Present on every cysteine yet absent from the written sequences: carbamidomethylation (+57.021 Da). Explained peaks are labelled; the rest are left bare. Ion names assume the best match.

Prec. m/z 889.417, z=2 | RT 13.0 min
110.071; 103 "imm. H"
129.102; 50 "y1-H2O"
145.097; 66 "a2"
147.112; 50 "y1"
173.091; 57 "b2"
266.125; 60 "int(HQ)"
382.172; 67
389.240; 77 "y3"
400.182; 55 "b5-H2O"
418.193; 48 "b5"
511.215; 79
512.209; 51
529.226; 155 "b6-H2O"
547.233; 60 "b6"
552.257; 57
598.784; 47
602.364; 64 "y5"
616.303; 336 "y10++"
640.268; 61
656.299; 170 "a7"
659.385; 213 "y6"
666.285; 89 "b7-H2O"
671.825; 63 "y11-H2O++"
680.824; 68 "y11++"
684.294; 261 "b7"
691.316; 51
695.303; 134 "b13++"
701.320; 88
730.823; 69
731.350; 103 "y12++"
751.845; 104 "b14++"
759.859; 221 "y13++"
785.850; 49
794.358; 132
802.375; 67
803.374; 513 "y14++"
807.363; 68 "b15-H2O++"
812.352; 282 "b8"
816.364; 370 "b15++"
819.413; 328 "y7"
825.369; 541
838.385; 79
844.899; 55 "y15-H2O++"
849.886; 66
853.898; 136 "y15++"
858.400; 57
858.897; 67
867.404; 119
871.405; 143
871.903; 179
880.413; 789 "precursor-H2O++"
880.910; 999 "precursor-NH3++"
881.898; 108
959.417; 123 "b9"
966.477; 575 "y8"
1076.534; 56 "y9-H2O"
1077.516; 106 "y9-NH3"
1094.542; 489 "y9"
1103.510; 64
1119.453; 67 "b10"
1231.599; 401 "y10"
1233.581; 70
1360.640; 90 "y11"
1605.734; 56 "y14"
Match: ATSGTEHQFCGGRLEK (confidence 0.99)
Modified residues: only the fixed ones
Calculated monoisotopic mass: 1776.8213 Da
Bonds covered: 14 of 15
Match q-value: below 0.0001
Protein's organism: Homo sapiens
Observed mass: 1776.819 Da

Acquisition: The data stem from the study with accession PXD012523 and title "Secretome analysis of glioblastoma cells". This sample is of Homo sapiens origin. Sample conditions: strain: LN308 glioblastoma cell line; material: conditioned medium (secretome); medium: serum-free DMEM; extract: ethanol-precipitated proteins, tryptic digest. Protease: trypsin. Instrument used: Q Exactive. Fragmentation used: HCD.